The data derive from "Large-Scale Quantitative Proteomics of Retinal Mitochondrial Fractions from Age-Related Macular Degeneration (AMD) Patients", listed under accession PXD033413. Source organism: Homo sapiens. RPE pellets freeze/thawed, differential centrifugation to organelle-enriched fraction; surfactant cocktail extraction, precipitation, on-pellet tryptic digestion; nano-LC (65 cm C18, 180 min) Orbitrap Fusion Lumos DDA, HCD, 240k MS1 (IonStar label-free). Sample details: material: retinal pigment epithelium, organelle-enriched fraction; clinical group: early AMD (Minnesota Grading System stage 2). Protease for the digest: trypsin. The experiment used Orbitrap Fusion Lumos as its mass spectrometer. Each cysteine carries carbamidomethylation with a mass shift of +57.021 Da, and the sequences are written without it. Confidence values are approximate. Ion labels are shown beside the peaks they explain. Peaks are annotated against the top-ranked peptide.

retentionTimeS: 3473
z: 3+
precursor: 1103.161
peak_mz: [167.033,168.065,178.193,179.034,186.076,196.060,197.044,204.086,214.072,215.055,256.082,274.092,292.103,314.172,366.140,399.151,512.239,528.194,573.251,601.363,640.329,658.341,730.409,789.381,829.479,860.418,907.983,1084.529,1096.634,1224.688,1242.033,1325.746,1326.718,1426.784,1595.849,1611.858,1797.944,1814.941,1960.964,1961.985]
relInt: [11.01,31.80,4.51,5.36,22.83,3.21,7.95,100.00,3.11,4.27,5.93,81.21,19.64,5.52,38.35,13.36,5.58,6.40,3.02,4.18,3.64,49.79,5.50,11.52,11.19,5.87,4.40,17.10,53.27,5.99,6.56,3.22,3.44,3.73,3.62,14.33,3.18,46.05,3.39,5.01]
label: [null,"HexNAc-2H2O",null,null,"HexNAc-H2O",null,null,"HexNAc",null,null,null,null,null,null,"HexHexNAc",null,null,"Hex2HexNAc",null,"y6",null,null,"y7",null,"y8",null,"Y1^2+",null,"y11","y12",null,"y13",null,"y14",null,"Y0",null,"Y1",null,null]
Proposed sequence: ANTTQPGIVEGGQVLK, glycosylated (about 1696 Da of glycan, composition uncertain)
Confidence in the match: fairly high, 90%
Precursor neutral mass: 3306.461 Da